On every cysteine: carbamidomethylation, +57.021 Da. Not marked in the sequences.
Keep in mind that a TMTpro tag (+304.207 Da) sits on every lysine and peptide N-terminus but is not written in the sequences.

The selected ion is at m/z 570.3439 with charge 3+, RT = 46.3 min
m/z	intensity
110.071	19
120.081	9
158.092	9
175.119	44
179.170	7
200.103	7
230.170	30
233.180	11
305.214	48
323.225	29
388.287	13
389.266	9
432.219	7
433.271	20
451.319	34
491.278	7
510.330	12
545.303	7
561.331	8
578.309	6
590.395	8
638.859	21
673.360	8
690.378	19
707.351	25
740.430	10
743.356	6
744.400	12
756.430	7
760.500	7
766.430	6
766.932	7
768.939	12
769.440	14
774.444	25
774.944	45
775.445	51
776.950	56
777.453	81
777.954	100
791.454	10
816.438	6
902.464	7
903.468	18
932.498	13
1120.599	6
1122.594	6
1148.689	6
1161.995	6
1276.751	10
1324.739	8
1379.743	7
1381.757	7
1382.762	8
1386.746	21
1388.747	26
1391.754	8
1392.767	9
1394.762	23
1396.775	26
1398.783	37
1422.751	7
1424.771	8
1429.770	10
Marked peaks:
| m/z | ion |
|---|---|
| 451.319 | y1 +K |
| 389.266 | y4^2+ +AVR |
| 510.330 | y6^2+ +LE |
| 1148.689 | y7 +E |
| 1276.751 | y8 +Q |
| 433.271 | b1 +Q |
| 561.331 | b2 +Q |
| 690.378 | b3 +E |
| 932.498 | b5 +LE |
| 590.395 | y2-NH3 |
| 760.500 | y4-NH3 |
| 305.214 | whole tag |
Best hit: QQELEAVRK (0.90)
Formula: C62[13C]14H131N17[15N]4O22
Calculated mass: 1708.0129 Da
Share of listed intensity explained: 17%
Bond coverage: 5 of 8
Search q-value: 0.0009
Protein match: Switch-associated protein 70 (SWAP70, Q9UH65)
Taxon: Homo sapiens
Neutral mass: 1708.010 Da
Order not shown by the fragments: L4-E5, A6-R8

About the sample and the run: The sample was sourced from Homo sapiens. Proteolysis was carried out with trypsin. Run on Orbitrap Exploris 480, fragmented with HCD.